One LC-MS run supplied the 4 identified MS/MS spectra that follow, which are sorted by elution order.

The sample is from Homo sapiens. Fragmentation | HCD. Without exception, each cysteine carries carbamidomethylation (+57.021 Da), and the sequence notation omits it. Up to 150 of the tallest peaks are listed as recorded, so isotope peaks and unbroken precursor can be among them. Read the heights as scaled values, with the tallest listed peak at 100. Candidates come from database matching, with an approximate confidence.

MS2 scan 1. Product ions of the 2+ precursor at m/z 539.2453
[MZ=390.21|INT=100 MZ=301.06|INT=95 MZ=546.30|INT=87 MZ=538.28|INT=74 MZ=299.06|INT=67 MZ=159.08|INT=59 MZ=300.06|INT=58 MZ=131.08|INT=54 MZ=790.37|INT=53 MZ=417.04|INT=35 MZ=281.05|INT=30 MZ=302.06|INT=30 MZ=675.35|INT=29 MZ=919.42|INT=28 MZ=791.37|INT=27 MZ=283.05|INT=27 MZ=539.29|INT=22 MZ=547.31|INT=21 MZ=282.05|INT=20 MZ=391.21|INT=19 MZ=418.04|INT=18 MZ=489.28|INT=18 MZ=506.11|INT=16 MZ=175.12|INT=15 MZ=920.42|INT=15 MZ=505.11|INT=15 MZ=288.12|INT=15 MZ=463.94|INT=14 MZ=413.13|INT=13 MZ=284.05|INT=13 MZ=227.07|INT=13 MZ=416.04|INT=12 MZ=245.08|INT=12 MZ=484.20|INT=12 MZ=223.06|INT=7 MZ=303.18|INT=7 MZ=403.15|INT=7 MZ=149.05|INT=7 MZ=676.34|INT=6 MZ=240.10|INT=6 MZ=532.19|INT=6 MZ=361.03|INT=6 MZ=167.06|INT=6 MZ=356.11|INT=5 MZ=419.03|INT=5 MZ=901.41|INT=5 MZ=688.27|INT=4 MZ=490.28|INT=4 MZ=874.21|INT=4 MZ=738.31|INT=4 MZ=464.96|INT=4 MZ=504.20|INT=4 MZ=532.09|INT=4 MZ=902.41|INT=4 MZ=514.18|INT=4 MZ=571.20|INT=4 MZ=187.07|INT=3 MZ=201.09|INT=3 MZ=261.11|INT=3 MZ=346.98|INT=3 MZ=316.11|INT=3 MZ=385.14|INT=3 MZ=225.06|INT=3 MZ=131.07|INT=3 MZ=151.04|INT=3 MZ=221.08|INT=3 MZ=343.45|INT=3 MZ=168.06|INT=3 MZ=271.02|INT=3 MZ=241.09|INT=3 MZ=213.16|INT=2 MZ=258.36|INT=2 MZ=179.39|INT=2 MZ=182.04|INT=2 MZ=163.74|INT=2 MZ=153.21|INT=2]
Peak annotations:
  131.08 a2
  159.08 b2
  175.12 y1
  187.07 int(EG)
  201.09 int(AE)
  227.07 int(ED-H2O)
  245.08 int(ED)
  288.12 b3
  303.18 y2
  316.11 int(AED)
  385.14 b4-H2O
  390.21 y3
  391.21 y3 iso1
  403.15 b4
  489.28 y4
  490.28 y4 iso1
  504.20 a5
  514.18 b5-H2O
  532.19 b5
  546.30 y5
  547.31 y5 iso1
  571.20 b6-H2O
  675.35 y6
  676.34 y6 iso1
  790.37 y7
  791.37 y7 iso1
  901.41 y8-H2O
  902.41 y8-H2O iso1
  919.42 y8
  920.42 y8 iso1
Peptide: SAEDEGVSQR (99%)
Intensity explained: 48% | Order not shown by the fragments: S1-A2

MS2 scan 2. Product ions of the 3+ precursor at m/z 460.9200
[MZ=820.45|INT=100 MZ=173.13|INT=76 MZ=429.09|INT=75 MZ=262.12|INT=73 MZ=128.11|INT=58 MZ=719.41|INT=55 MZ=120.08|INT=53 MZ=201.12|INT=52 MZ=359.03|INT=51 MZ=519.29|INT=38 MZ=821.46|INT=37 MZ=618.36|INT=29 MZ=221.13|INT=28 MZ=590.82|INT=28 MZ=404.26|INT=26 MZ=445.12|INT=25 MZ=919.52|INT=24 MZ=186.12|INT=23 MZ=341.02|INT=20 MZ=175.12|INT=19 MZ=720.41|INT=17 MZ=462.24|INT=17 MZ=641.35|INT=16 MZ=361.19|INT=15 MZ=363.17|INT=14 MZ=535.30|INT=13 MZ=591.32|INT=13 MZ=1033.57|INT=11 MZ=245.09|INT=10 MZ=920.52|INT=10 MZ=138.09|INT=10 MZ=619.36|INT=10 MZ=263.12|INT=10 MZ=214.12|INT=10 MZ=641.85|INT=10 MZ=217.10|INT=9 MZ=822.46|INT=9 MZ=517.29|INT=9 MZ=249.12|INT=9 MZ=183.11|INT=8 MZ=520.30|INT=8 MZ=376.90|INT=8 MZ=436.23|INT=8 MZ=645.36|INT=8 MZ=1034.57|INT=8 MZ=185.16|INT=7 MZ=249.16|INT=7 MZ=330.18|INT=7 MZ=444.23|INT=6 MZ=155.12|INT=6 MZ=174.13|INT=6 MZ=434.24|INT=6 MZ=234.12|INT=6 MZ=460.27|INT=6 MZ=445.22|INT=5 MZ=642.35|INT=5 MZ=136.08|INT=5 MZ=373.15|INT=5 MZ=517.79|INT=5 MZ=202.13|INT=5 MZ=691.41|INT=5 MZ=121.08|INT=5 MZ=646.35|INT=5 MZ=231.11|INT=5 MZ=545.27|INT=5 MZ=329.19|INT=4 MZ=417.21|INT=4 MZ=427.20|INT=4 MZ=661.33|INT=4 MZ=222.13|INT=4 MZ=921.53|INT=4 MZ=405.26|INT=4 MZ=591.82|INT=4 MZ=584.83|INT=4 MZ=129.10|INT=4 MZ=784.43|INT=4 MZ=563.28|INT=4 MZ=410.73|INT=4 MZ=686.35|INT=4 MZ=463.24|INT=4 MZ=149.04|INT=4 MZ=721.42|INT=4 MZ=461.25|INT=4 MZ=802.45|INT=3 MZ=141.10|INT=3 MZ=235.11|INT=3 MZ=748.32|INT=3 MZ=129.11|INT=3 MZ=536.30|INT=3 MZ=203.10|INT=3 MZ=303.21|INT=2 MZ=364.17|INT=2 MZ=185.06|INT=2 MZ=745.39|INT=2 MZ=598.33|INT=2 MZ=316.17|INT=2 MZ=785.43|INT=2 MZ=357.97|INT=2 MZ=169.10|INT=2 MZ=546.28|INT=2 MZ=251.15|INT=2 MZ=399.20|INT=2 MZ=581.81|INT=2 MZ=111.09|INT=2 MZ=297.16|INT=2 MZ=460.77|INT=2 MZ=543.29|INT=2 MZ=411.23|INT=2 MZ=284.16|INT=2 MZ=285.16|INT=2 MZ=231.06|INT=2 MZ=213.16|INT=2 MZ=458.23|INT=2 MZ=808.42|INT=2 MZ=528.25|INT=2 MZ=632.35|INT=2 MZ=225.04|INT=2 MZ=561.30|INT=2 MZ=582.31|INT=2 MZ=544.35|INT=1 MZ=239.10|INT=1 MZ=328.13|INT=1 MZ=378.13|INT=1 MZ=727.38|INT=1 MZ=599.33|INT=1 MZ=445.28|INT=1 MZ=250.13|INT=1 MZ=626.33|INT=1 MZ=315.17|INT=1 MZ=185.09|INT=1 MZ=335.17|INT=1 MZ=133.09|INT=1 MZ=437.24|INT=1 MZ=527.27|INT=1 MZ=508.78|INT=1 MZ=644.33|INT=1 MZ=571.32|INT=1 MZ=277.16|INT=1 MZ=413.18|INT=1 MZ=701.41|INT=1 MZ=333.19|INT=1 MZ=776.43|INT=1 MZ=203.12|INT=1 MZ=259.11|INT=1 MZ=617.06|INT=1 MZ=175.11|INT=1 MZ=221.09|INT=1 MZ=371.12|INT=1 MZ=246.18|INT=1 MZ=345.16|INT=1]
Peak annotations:
  120.08 Imm-F
  121.08 Imm-F iso1
  173.13 a2
  174.13 a2 iso1
  175.11 int(TT-CO)
  175.12 y1
  183.11 b2-H2O
  185.09 int(TT-H2O)
  186.12 int(NV-CO)
  201.12 b2
  202.13 b2 iso1
  203.10 int(TT)
  214.12 int(NV)
  221.13 int(TF-CO)
  222.13 int(TF-CO) iso1
  231.11 int(TF-H2O)
  234.12 int(FN-CO)
  249.12 int(TF)
  250.13 int(TF) iso1
  262.12 int(FN)
  263.12 int(FN) iso1
  297.16 int(NVT-H2O)
  303.21 y2
  315.17 int(NVT)
  330.18 b3-H2O
  345.16 int(TFN-H2O)
  361.19 int(FNV)
  363.17 int(TFN)
  364.17 int(TFN) iso1
  404.26 y3
  405.26 y3 iso1
  410.73 y7 2+
  411.23 y7 2+ iso1
  444.23 b4-H2O
  462.24 int(TFNV)
  463.24 int(TFNV) iso1
  508.78 y9-NH3 2+
  517.29 y9 2+
  517.79 y9 2+ iso1
  519.29 y4
  520.30 y4 iso1
  543.29 b5-H2O
  561.30 b5
  581.81 y10-H2O 2+
  582.31 y10-H2O 2+ iso1
  590.82 y10 2+
  591.32 y10 2+ iso1
  591.82 y10 2+ iso2
  618.36 y5
  619.36 y5 iso1
  632.35 y11-H2O 2+
  641.35 y11 2+
  641.85 y11 2+ iso1
  642.35 y11 2+ iso2
  719.41 y6
  720.41 y6 iso1
  721.42 y6 iso2
  745.39 b7-H2O
  802.45 y7-H2O
  820.45 y7
  821.46 y7 iso1
  822.46 y7 iso2
  919.52 y8
  920.52 y8 iso1
  921.53 y8 iso2
  1033.57 y9
  1034.57 y9 iso1
Peptide: VTFNVTTVDTKR (99%)
Intensity explained: 67% | Order not shown by the fragments: none

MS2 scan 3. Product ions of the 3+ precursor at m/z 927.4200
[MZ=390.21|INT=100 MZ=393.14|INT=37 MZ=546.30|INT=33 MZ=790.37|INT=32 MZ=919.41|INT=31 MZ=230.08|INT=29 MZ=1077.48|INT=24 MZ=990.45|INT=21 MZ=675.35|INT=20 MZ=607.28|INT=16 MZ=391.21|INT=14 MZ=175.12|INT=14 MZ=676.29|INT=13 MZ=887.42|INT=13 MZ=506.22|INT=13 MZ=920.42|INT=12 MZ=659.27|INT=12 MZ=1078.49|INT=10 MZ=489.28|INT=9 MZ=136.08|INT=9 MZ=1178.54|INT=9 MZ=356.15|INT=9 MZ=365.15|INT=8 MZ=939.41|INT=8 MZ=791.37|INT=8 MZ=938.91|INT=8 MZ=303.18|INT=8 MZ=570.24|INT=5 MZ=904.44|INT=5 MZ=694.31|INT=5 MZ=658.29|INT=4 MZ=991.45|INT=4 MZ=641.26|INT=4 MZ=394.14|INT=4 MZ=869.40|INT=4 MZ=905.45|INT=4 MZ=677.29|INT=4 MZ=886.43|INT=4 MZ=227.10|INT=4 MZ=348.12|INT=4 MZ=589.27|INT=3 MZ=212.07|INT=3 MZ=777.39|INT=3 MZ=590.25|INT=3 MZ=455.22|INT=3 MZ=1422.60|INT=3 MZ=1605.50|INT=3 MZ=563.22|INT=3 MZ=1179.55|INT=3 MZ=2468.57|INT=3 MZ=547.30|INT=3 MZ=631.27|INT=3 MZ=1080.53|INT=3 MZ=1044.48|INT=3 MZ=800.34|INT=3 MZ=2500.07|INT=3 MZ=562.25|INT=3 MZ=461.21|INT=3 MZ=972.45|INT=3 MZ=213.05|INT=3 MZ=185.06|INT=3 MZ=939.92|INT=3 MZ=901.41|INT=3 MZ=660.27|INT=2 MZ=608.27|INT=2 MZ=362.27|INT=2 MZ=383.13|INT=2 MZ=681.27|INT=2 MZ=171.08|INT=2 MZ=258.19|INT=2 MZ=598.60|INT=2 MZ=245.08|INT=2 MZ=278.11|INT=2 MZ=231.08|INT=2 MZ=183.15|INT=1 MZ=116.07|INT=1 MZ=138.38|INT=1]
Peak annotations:
  136.08 Imm-Y
  175.12 y1
  212.07 b2-H2O
  213.05 b2-NH3
  227.10 int(PE)
  230.08 b2
  231.08 b2 iso1
  245.08 int(DE)
  278.11 int(NY)
  303.18 y2
  356.15 int(PEE)
  365.15 a3
  390.21 y3
  391.21 y3 iso1
  393.14 b3
  394.14 b3 iso1
  455.22 int(PEEV)
  489.28 y4
  506.22 b4
  546.30 y5
  547.30 y5 iso1
  570.24 int(PEEVD)
  589.27 b5-H2O
  590.25 b5-NH3
  607.28 b5
  675.35 y6
  676.29 b6-H2O
  677.29 b6-H2O iso1
  694.31 b6
  790.37 y7
  791.37 b7
  886.43 b8-H2O
  887.42 b8-NH3
  901.41 y8-H2O
  904.44 b8
  919.41 y8
  920.42 y8 iso1
  938.91 y17 2+
  939.41 y17 2+ iso1
  972.45 y9-H2O
  990.45 y9
  991.45 y9 iso1
  1077.48 y10
  1078.49 y10 iso1
  1178.54 y11
  1179.55 y11 iso1
  1422.60 y13
Peptide: DNYLTSPLPEEVDETSAEDEGVSQR (99%)
Intensity explained: 86% | Order not shown by the fragments: D1-N2, P9-V12, D13-E14

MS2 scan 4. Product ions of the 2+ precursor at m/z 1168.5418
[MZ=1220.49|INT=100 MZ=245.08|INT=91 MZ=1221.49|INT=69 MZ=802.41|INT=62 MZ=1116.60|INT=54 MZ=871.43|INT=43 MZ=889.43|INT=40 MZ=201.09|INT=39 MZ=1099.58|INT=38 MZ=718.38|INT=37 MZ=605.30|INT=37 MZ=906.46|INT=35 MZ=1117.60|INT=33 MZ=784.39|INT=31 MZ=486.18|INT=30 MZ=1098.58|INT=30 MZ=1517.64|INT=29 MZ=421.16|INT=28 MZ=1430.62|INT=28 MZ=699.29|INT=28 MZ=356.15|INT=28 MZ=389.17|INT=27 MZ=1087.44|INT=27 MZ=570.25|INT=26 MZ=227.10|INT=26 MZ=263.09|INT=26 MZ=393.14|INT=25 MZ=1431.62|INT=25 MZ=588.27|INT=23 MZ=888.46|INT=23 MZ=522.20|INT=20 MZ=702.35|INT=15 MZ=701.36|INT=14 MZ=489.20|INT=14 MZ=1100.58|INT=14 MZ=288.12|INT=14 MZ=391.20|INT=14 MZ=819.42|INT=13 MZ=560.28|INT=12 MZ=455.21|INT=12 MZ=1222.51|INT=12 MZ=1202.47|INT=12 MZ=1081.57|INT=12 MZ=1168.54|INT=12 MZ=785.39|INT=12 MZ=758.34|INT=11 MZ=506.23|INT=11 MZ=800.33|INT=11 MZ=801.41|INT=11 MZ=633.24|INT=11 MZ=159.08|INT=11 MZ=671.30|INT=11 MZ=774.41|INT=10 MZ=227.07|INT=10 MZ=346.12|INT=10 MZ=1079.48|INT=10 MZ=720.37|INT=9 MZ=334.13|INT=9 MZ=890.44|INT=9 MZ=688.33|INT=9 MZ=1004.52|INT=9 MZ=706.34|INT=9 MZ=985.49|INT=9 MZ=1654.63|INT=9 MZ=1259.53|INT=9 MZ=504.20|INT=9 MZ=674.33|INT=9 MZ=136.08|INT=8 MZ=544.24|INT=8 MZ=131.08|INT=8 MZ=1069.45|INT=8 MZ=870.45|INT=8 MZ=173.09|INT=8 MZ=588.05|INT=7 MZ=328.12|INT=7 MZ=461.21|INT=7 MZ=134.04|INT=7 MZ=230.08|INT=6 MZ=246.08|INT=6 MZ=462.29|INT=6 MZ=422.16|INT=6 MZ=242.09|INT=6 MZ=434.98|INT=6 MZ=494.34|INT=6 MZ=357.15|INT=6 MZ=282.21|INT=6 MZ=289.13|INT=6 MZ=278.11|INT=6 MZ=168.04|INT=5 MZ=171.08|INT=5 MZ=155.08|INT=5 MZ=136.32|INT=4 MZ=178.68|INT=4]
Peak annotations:
  131.08 int(SA-CO)
  134.04 y1
  136.08 Imm-Y
  159.08 int(SA)
  173.09 int(AE-CO)
  201.09 int(AE)
  227.10 int(PE)
  230.08 int(DN)
  245.08 y2-H2O
  246.08 y2-H2O iso1
  263.09 y2
  278.11 int(NY)
  288.12 int(SAE)
  328.12 int(DET-H2O)
  334.13 y3
  346.12 int(DET)
  356.15 int(PEE)
  389.17 int(ETSA)
  391.20 int(NYL)
  393.14 int(DNY)
  421.16 y4
  422.16 y4 iso1
  455.21 int(PEEV)
  504.20 y5-H2O
  506.23 int(LDNY)
  522.20 y5
  588.27 b5-NH3
  605.30 b5
  633.24 y6-H2O
  699.29 int(PEEVDE)
  701.36 b6-NH3
  718.38 b6
  801.41 b7-H2O
  802.41 b7-NH3
  819.42 b7
  888.46 b8-H2O
  889.43 b8-NH3
  890.44 b8-NH3 iso1
  906.46 b8
  1098.58 b10-H2O
  1099.58 b10-NH3
  1100.58 b10-NH3 iso1
  1116.60 b10
  1117.60 b10 iso1
  1168.54 precursor 2+
  1202.47 y11-H2O
  1220.49 y11
  1221.49 y11 iso1
  1430.62 y13
  1431.62 y13 iso1
  1517.64 y14
Peptide: VLDNYLTSPLPEEVDETSAED (99%)
Intensity explained: 73% | Order not shown by the fragments: V1-Y5, P9-L10, P11-E16